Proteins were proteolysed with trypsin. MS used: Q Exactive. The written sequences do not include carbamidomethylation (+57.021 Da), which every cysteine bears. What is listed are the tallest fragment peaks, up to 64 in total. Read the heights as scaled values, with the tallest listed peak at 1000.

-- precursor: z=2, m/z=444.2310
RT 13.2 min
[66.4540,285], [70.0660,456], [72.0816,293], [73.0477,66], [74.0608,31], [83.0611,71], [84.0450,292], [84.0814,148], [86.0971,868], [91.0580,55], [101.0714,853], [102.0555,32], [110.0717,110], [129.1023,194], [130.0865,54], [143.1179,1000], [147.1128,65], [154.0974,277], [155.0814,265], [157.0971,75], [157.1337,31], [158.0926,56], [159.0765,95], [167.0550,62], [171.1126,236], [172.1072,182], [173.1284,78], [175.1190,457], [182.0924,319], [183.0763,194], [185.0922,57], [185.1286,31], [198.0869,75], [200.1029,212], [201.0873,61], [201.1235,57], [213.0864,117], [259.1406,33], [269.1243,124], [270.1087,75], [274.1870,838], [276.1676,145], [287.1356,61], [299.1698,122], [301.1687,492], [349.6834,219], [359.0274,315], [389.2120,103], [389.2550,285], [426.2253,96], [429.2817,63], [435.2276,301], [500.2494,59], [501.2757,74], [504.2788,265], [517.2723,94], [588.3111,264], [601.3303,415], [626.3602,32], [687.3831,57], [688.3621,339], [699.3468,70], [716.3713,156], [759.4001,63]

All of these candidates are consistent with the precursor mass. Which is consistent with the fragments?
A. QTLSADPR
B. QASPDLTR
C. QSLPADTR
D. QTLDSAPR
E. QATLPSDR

The answer is B, QASPDLTR. Count of matched b and y ions: 3 for A, 10 for B, 3 for C, 2 for D and 4 for E.

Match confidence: high, 99%
Annotation: 175.1190: y1, 276.1676: y2, 389.2550: y3, 504.2788: y4, 601.3303: y5, 301.1687: y5(2+), 688.3621: y6, 759.4001: y7, 200.1029: b2, 287.1356: b3, 158.0926: y1-NH3, 182.0924: b2-H2O, 183.0763: b2-NH3, 269.1243: b3-H2O, 270.1087: b3-NH3, 101.0714: a1, 172.1072: a2, 259.1406: a3, 435.2276: precursor-H2O(2+), 157.0971: internal-SP-CO, 159.0765: internal-AS, 185.0922: internal-SP, 213.0864: internal-PD, 70.0660: imm P, 74.0608: imm T, 84.0450: imm Q-NH3, 86.0971: imm L/I